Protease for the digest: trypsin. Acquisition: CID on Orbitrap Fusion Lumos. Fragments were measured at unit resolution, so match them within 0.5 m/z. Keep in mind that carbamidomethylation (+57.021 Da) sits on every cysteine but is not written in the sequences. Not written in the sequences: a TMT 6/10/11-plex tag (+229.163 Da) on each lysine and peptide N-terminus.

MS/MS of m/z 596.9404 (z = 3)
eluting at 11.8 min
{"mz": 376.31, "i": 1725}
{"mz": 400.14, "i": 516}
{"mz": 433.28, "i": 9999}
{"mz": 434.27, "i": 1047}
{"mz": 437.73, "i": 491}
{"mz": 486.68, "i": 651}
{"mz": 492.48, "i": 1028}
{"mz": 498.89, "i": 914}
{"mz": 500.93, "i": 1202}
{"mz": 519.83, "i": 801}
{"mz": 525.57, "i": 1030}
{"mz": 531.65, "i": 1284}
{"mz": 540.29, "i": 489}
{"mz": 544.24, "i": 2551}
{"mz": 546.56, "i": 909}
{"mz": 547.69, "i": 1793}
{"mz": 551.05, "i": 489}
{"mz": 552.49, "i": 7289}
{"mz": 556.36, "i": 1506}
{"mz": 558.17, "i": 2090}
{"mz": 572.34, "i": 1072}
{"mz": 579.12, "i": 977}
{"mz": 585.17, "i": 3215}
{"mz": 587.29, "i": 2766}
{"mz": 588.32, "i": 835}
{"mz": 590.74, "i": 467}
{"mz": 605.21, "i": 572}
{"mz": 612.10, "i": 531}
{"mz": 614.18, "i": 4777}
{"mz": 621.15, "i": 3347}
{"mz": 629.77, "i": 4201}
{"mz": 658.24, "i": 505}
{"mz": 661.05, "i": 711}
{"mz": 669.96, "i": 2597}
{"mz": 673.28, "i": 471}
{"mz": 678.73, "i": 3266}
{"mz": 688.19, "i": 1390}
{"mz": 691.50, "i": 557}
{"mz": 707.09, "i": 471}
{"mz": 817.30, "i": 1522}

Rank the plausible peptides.
DGGQTES[+79.9663]NEEGK (confidence 98%)

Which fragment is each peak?
376.31 y1 | 400.14 b6-H2O²⁺ | 433.28 y2 | 434.27 y2 M+1 | 437.73 y6-H3PO4²⁺ | 486.68 y6²⁺ | 500.93 b8-H3PO4²⁺ | 587.29 b4 | 588.32 b4 M+1 | 605.21 b9-H2O²⁺ | 614.18 b9²⁺ | 629.77 b10-H3PO4²⁺ | 658.24 b11-H3PO4²⁺ | 669.96 b10-H2O²⁺ | 678.73 b10²⁺ | 688.19 b5 | 691.50 y4 | 817.30 b6

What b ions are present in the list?
b4, b5, b6, b9 and b10.

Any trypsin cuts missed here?
Missed cleavages: none.

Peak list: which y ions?
y1, y2, y4 and y6.